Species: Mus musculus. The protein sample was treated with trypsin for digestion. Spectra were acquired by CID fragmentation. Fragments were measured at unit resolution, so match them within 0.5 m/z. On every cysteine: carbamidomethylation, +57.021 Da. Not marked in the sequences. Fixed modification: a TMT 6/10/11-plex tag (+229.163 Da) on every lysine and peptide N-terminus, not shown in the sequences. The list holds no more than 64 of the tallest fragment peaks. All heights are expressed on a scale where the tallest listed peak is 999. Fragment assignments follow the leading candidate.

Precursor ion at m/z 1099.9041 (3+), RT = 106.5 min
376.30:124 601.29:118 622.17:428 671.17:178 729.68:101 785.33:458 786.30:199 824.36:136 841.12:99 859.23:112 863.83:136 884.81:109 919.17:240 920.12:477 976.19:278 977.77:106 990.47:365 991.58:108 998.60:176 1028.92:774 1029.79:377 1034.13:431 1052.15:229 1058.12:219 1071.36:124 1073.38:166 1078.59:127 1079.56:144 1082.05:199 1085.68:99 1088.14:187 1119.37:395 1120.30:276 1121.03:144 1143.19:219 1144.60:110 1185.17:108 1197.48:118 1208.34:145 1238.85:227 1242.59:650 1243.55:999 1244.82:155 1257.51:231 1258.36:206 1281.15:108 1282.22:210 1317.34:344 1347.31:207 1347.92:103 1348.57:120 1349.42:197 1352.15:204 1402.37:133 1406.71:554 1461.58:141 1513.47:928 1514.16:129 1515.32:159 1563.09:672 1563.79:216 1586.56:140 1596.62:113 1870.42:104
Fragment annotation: {"y8": 990.47, "y9": 1119.37, "y11": 1347.31, "y17 2+": 1028.92, "y20 2+": 1208.34, "y21 2+": 1257.51, "b5": 671.17, "b6": 785.33, "b10": 1242.59, "b13": 1596.62, "b16 2+": 976.19, "b22 2+": 1349.42, "b6 isotope": 786.30, "y8 isotope": 991.58, "y9 isotope": 1120.30}
Rank 1: ISAGINPFNVPEQQLLDIEDCDLNVVR
How sure: fairly confident, 90%
Elemental formula: C141[13C]4H234N37[15N]O47S
Theoretical neutral mass: 3296.6914 Da
Mass error: -0.3 ppm
Matched intensity: 29%
Bond coverage: 9 of 26
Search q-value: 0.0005
From protein: Reticuloendotheliosis oncogene (Rel, A4QPD3)
Residues: 123-149
Observed mass: 3296.690 Da